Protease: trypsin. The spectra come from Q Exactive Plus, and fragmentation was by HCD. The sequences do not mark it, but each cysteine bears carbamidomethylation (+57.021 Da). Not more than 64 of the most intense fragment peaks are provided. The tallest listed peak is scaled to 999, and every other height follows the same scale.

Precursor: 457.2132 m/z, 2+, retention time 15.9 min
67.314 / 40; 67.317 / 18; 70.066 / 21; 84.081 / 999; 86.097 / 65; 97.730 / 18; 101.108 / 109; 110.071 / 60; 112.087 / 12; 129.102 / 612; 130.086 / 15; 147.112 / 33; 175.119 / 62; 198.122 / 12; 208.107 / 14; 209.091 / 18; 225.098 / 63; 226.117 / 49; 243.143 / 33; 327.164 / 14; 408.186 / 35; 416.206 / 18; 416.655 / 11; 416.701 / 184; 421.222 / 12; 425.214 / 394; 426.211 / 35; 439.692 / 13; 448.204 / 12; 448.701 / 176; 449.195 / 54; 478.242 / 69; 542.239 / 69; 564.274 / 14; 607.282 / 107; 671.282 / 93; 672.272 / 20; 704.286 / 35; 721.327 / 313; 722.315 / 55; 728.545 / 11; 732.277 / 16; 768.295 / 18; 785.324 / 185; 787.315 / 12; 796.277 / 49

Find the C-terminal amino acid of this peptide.
R = arginine.

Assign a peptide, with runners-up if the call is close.
* KNEGYM[+15.9949]R: secure

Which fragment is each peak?
84.081 -> K-NH3 immonium, 101.108 -> a1, 112.087 -> R-NH3 immonium, 175.119 -> y1, 226.117 -> b2-NH3, 243.143 -> b2, 421.222 -> y3-CH4SO, 425.214 -> prec-CH4SO++, 448.204 -> prec-H2O++, 448.701 -> prec-NH3++, 478.242 -> y4-CH4SO, 542.239 -> y4, 607.282 -> y5-CH4SO, 671.282 -> y5, 721.327 -> y6-CH4SO, 768.295 -> y6-NH3, 785.324 -> y6

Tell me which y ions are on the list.
y1, y4, y5 and y6.

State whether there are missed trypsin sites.
1, after K1.

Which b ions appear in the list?
b2.

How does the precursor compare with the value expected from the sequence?
The error is -0.6 ppm relative to the theoretical m/z of 457.2135.